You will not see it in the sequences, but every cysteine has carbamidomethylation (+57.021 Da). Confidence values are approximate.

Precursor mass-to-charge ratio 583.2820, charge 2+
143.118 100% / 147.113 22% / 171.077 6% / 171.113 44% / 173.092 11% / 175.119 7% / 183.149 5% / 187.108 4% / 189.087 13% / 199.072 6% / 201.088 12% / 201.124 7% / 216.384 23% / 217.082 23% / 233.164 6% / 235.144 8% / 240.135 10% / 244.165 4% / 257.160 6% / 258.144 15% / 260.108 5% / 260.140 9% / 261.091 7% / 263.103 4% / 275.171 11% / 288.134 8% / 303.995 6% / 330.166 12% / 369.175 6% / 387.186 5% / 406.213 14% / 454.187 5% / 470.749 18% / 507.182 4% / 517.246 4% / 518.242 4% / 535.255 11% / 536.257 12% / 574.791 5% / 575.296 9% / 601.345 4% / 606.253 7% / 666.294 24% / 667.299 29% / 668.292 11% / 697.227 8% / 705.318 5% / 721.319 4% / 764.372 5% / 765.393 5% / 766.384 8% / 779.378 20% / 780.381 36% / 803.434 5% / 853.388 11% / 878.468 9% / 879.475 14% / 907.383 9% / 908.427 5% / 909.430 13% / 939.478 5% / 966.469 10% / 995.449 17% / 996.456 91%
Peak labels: y1 +K at 147.113, y2 +Q at 275.171, y3 +M at 406.213, y4 +E at 535.255, y5 +M at 666.294, y6 +I at 779.378, y7 +E at 908.427, y8 +S at 995.449, b2 +AV at 171.113, b3 +S at 258.144, b4 +E at 387.186, y2-H2O at 257.160, y4-H2O at 517.246, b3-H2O at 240.135, b4-H2O at 369.175, a2 at 143.118, int. SEI at 330.166
Proposed peptides:
#1 AVSEIMEMQK	99%
Elemental formula: C48H84N12O17S2 | Share of listed intensity explained: 38% | Bond coverage: 8 of 9 | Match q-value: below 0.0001 | Species: Bos taurus | Stretches of unproven order: A1-V2

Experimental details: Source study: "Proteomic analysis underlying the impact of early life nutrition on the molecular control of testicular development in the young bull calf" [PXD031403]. Species of origin: Bos taurus. Conditions of this sample: material: testes parenchyma. The proteins were cleaved with trypsin. The spectra come from Q Exactive, and fragmentation was by HCD.